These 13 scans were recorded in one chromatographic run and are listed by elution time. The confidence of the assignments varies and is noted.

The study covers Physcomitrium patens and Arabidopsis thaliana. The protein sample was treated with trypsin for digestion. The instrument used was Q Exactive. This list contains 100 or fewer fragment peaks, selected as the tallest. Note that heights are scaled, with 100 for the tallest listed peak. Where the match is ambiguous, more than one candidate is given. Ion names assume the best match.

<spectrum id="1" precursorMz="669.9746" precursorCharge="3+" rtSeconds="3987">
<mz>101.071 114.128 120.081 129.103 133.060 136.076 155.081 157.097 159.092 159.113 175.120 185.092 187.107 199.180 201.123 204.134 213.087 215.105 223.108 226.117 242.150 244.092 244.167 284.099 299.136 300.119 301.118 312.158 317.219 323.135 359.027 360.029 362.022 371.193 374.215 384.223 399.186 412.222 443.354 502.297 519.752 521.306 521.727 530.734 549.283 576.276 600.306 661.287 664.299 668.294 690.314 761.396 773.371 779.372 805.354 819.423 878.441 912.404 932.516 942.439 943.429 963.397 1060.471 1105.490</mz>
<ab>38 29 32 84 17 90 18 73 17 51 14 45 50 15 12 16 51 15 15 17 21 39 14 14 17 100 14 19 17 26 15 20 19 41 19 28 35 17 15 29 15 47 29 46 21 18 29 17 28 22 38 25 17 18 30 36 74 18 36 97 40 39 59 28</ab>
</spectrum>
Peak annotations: b3 at 300.119; y7 at 942.439; Y immonium at 136.076; a2 at 157.097; b2 at 185.092; a4 at 371.193; b4 at 399.186; F immonium at 120.081; y12²⁺ at 805.354; precursor-NH3³⁺ at 664.299; y8 at 1105.490; y14²⁺ at 912.404; y6 at 779.372; b6 at 661.287; y1 at 175.120
Call: SPDVFDNKYYVDLM(+31.99)NR, probability 85%

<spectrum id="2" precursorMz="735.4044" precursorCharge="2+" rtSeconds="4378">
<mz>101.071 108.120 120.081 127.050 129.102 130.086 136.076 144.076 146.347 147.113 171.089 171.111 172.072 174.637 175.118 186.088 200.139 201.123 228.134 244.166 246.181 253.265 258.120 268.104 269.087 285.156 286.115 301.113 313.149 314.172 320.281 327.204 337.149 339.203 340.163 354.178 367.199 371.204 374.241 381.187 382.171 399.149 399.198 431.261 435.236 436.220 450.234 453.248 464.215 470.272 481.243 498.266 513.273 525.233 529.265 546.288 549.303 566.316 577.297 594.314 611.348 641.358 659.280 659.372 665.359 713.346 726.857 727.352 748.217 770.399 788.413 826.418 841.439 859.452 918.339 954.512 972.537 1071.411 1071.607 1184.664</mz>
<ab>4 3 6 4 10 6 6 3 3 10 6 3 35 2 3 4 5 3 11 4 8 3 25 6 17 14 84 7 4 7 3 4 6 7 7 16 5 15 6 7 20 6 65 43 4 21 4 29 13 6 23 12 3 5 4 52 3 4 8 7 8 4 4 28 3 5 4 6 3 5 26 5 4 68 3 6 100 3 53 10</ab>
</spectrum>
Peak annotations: y9 at 972.537; b3 at 286.115; y8 at 859.452; b4 at 399.198; y10 at 1071.607; y5 at 546.288; y4 at 431.261; b2 at 172.072; y6 at 659.372; y7 at 788.413; a3 at 258.120; b5-NH3 at 481.243; b4-NH3 at 382.171; b3-NH3 at 269.087; a4 at 371.204; int. GNL at 285.156; b5 at 498.266; int. NL at 228.134; y1-H2O at 129.102; y1 at 147.113; y2 at 246.181; b6 at 611.348; b4-H2O at 381.187; int. N(+0.98)GQ at 301.113; int. LAE at 314.172; y1-NH3 at 130.086; a5 at 470.272; y3 at 374.241; b3-H2O at 268.104; int. NL-CO at 200.139; y7-H2O at 770.399; y8-H2O at 841.439; int. NLV at 327.204; y5-NH3 at 529.265; Q immonium at 101.071; y12-NH3²⁺ at 641.358; int. GQ at 186.088; a2 at 144.076; b7-NH3 at 665.359
Call: NGNLVLAELN(+0.98)GQVK, probability 99%

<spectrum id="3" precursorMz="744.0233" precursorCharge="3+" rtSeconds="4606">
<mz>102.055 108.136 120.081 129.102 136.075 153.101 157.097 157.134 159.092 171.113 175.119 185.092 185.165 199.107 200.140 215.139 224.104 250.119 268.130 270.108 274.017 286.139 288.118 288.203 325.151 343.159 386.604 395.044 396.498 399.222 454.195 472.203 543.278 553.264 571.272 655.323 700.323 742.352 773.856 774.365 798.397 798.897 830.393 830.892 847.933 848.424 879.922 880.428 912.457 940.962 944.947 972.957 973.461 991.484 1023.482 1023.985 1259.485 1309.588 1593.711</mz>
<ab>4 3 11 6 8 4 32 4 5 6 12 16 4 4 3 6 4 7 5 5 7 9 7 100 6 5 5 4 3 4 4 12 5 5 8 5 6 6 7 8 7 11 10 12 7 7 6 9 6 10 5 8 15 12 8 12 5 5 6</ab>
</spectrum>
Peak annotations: y2 at 288.203; a2 at 157.097; b2 at 185.092; y16²⁺ isotope at 973.461; y13²⁺ isotope at 830.892; y1 at 175.119; y17²⁺ isotope at 1023.985; b5 at 472.203; F immonium at 120.081; y13²⁺ at 830.393; b3 at 286.139; y14²⁺ isotope at 880.428; y17²⁺ at 1023.482; y16²⁺ at 972.957; b6 at 571.272; y12²⁺ isotope at 774.365; int. TGE at 288.118; y12²⁺ at 773.856; int. PT-CO at 171.113; b4-H2O at 325.151; y14²⁺ at 879.922; y11²⁺ at 700.323; b4 at 343.159; b3-H2O at 268.130; a6 at 543.278; int. TGE-H2O at 270.108; b6-H2O at 553.264; W immonium at 159.092; int. PT at 199.107; b5-H2O at 454.195; int. GEVI at 399.222; E immonium at 102.055
Call: SPTGEVIFGGETM(+31.99)RFWDLR, probability 50% or SPTGEVIFGGETMRFW(+31.99)DLR, probability 35%

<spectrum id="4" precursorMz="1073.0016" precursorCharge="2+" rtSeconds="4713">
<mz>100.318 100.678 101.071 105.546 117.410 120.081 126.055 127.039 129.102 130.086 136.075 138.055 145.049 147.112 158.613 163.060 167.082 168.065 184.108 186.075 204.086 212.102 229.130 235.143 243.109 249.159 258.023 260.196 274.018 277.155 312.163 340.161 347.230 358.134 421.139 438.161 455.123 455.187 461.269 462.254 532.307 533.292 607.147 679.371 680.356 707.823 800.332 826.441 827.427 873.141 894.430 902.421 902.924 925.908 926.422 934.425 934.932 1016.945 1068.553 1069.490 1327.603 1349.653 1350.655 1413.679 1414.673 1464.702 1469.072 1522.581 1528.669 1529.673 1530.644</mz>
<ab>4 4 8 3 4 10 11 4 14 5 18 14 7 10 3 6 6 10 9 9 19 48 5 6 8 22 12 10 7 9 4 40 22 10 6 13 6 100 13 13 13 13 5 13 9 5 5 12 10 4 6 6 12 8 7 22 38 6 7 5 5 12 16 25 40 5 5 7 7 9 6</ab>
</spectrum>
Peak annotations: int. PNQD at 455.187; y12 at 1414.673; int. PNQ at 340.161; y16²⁺ at 934.932; y3 at 347.230; a2 at 249.159; Y immonium at 136.075; y1-H2O at 129.102; y4 at 461.269; y6 at 679.371; y5 at 532.307; y7 at 826.441; y16-CH4SO²⁺ at 902.924; y1 at 147.112; int. NQD at 358.134; y2 at 260.196; F immonium at 120.081; y13 at 1529.673; b2 at 277.155; y16-H2O²⁺ at 925.908; Q immonium at 101.071; y16-NH3²⁺ at 926.422; y1-NH3 at 130.086
Call: LYPNQDPTM(+15.99)N(+0.98)QFFANSLK, probability 30% or LYPNQDPTM(+15.99)NQ(+0.98)FFANSLK, probability 15% or LYPN(+0.98)QDPTM(+15.99)NQFFANSLK, probability 15% or LYPNQDPTM(+15.99)NQFFAN(+0.98)SLK, probability 10%

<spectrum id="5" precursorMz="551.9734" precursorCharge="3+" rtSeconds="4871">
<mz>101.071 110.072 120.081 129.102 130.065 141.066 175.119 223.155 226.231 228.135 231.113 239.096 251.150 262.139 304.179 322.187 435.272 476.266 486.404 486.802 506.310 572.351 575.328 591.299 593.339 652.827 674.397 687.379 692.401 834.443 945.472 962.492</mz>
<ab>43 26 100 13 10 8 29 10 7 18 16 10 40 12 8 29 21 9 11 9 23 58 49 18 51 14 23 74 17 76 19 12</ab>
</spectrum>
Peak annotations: F immonium at 120.081; y7 at 834.443; y6 at 687.379; y5 at 572.351; b6 at 593.339; b6-H2O at 575.328; Q immonium at 101.071; b2 at 251.150; y1 at 175.119; b3 at 322.187; H immonium at 110.072; b5 at 506.310; b7-H2O at 674.397; b4 at 435.272; y8-NH3 at 945.472; int. VQ at 228.135; b7 at 692.401; a2 at 223.155; b3-H2O at 304.179
Call: HLALASVQFN(+0.98)GLNLR, probability 99%

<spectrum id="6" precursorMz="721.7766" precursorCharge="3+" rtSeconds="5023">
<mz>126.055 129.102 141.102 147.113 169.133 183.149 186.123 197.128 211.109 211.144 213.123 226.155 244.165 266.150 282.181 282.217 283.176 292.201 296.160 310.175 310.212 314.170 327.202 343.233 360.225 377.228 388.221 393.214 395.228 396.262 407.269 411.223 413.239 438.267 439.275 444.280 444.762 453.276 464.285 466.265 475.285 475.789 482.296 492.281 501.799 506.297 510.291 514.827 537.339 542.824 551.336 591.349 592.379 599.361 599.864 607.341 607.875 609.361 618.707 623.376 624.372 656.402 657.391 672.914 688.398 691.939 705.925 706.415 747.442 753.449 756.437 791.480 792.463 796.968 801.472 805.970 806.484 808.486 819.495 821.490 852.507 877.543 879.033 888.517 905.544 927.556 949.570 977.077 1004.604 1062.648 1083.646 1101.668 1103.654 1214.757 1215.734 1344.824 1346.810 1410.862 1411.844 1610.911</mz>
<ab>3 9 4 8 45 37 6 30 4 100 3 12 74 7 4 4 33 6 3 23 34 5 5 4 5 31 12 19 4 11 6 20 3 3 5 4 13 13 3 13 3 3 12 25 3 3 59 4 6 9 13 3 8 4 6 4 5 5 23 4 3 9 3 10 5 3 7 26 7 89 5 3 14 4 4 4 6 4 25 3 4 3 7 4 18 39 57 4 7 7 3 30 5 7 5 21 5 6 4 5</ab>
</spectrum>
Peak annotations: no assignments
Call: none found

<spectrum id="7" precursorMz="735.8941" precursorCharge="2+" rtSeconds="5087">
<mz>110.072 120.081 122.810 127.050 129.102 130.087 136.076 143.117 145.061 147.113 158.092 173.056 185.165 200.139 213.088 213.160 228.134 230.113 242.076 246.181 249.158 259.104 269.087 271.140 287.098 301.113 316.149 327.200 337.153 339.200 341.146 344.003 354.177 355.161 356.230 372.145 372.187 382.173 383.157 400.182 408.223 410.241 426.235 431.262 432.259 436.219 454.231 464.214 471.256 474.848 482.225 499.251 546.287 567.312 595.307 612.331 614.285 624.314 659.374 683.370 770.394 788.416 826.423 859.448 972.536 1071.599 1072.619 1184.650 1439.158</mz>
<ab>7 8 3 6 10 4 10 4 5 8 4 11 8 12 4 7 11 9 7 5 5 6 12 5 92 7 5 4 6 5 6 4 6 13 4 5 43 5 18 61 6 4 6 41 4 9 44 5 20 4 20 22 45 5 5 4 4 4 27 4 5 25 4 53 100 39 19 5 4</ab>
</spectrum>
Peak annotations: y9 at 972.536; b3 at 287.098; b4 at 400.182; y8 at 859.448; y5 at 546.287; a4 at 372.187; y4 at 431.262; y10 at 1071.599; y6 at 659.374; y7 at 788.416; b5 at 499.251; b5-NH3 at 482.225; a5 at 471.256; b4-NH3 at 383.157; int. NL-CO at 200.139; b3-H2O at 269.087; int. NL at 228.134; b2 at 173.056; y1-H2O at 129.102; y1 at 147.113; int. LV-CO at 185.165; int. LV at 213.160; int. N(+0.98)GQ at 301.113; a3 at 259.104; y2 at 246.181; b6-NH3 at 595.307; b4-H2O at 382.173; a2 at 145.061; b7 at 683.370; y1-NH3 at 130.087; y3-H2O at 356.230; b6 at 612.331; int. NLV at 327.200
Call: N(+0.98)GNLVLAELN(+0.98)GQVK, probability 90%

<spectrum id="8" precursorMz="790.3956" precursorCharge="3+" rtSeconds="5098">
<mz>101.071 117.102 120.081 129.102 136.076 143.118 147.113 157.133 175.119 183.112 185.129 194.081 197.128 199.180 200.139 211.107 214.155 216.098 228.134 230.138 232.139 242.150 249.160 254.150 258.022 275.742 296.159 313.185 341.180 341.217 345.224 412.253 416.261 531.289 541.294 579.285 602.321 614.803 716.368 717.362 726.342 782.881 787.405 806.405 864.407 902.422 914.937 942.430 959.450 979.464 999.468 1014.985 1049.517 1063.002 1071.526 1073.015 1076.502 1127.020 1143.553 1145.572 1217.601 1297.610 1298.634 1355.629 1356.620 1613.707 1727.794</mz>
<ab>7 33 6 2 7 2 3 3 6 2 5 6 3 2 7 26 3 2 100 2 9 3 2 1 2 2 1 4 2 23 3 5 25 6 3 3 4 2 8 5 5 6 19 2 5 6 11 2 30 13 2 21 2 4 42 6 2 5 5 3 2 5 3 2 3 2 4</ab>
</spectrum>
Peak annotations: no assignments
Call: no reliable match

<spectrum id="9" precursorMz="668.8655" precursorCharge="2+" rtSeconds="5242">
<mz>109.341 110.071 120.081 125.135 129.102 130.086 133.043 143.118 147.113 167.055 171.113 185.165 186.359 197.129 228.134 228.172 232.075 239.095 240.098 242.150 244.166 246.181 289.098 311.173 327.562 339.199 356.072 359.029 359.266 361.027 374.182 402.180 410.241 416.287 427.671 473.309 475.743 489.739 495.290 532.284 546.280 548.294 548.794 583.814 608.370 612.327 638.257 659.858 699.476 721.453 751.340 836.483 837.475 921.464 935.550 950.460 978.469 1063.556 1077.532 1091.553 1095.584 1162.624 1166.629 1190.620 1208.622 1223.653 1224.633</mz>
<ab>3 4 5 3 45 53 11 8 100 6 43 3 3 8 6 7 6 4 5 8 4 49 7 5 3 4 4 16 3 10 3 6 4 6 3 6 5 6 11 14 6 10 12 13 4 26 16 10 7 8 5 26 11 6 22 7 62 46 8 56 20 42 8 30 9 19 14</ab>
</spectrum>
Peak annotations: y1 at 147.113; b10 at 978.469; b11 at 1091.553; y1-NH3 at 130.086; y2 at 246.181; a11 at 1063.556; y1-H2O at 129.102; b2 at 171.113; a12 at 1162.624; b12 at 1190.620; y12²⁺ at 612.327; y8 at 836.483; y9 at 935.550; y10 at 1095.584; y12 at 1223.653; b6 at 638.257; y11²⁺ at 583.814; y10²⁺ isotope at 548.794; C(cam) immonium at 133.043; precursor-H2O²⁺ at 659.858; y10²⁺ at 548.294; a2 at 143.118; b3 at 242.150; y11 at 1166.629; y7 at 699.476; y2-H2O at 228.172; int. GAC(+57.02) at 289.098; y5 at 473.309; b4 at 402.180; y4 at 416.287; int. AC(+57.02) at 232.075; int. LGG at 228.134; b7 at 751.340; y3 at 359.266
Call: LGAC(+57.02)VDLLGGLVK and a sodium ion in place of a proton (+21.982 Da), position not fixed by the fragments, probability 90%

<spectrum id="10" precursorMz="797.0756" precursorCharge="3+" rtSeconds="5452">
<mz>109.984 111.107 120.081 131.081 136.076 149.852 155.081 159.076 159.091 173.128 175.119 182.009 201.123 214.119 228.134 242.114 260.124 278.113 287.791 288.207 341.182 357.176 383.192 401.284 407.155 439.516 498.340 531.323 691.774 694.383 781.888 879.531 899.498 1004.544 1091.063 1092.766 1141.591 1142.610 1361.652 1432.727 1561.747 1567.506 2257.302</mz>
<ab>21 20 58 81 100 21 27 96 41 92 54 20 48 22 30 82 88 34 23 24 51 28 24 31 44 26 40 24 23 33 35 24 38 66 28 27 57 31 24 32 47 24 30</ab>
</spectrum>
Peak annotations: Y immonium at 136.076; b2 at 159.076; int. TV-CO at 173.128; b3 at 260.124; b3-H2O at 242.114; a2 at 131.081; y8 at 1004.544; y9 at 1141.591; y1 at 175.119; b4-H2O at 341.182; int. TV at 201.123; y13 at 1561.747; W immonium at 159.091; y7-H2O at 899.498; y12 at 1432.727; y3 at 401.284; int. NL at 228.134; int. ENL at 357.176; y2 at 288.207
Call: SATVENLIEAGYHSW(+15.99)SNLLLR, probability 35%

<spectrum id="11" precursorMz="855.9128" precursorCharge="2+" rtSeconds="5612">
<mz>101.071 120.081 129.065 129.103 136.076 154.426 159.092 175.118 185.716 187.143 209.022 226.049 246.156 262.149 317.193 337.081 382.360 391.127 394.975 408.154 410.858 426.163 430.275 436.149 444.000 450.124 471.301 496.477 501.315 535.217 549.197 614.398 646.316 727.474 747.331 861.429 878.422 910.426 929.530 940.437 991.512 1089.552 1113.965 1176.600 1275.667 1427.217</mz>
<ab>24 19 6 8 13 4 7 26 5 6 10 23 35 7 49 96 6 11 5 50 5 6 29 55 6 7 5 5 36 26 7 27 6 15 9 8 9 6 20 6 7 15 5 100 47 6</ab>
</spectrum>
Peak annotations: y11 at 1176.600; b3 at 337.081; b4 at 436.149; a4 at 408.154; y3 at 317.193; y12 at 1275.667; y5 at 501.315; y2 at 246.156; y4 at 430.275; y6 at 614.398; b5 at 535.217; y1 at 175.118; Q immonium at 101.071; y9 at 929.530; y10 at 1089.552; y7 at 727.474; b2 at 209.022; int. SC(+57.02)SD at 450.124
Call: C(+47.98)GQVVSC(+57.02)SDILALAAR, probability 85%

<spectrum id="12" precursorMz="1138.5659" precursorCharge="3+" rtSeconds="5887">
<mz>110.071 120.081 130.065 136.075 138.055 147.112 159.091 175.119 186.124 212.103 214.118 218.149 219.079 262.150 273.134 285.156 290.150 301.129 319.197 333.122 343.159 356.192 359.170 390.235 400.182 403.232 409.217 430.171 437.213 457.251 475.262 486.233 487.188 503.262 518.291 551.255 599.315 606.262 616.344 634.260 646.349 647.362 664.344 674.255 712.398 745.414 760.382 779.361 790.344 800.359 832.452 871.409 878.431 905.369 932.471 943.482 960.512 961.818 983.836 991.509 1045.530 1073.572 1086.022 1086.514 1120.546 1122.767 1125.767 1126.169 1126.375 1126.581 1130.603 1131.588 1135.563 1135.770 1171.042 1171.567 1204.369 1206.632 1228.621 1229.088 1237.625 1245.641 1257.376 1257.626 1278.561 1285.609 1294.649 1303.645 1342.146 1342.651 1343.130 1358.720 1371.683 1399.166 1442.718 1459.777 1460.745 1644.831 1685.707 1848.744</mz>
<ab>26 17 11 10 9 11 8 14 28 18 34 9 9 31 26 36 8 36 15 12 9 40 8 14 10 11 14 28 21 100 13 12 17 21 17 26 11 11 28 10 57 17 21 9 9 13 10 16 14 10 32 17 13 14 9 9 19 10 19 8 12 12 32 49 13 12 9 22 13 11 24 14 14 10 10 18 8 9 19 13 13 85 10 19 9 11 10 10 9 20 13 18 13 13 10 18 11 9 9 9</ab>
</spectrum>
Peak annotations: b4 at 356.192; b3 at 285.156; b24²⁺ isotope at 1342.651; y14 at 1358.720; F immonium at 120.081; y1 at 175.119; y25²⁺ at 1371.683; Y immonium at 136.075; b24²⁺ at 1342.146; y19²⁺ at 943.482
Call: GINAVTNFEM(+15.99)NRYDIEAVMNSSLPVGGAAAKR isolated at M+2, probability 50%

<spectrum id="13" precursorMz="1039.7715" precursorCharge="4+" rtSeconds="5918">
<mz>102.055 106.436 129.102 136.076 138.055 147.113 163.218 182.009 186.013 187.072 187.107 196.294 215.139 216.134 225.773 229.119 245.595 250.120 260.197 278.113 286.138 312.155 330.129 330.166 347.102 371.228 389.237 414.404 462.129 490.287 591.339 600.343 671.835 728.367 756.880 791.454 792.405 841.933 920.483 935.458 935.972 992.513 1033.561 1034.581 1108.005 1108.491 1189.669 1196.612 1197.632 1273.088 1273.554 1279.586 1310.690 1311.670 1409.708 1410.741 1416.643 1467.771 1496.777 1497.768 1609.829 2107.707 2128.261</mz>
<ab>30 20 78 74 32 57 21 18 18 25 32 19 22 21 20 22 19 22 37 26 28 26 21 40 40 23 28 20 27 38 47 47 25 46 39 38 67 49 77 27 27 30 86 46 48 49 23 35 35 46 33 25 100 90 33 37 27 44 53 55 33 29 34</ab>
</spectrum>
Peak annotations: y11 at 1310.690; y9 at 1033.561; y1-H2O at 129.102; y8 at 920.483; Y immonium at 136.076; b16²⁺ at 792.405; y1 at 147.113; y13 isotope at 1497.768; y13 at 1496.777; b17²⁺ at 841.933; b22²⁺ at 1108.005; b5 at 600.343; y5 at 591.339; b14²⁺ at 728.367; int. ELS at 330.166; int. ADC(+57.02) at 347.102; b15²⁺ at 756.880; y7 at 791.454; y4 at 490.287; y2 at 260.197; b12-NH3 at 1196.612; y14 at 1609.829; int. SV at 187.107; E immonium at 102.055; y3 at 389.237; int. VAD at 286.138; int. DC(+57.02)GE at 462.129; int. ELS-H2O at 312.155; int. NY at 278.113; b13²⁺ at 671.835; int. AD at 187.072; y3-H2O at 371.228; int. VE at 229.119; int. SK at 216.134; int. AEE at 330.129
Call: RVESKPGSATAEEIGAVADC(+57.02)GELSELSVNYLETVTTELK isolated at M+3, probability 85%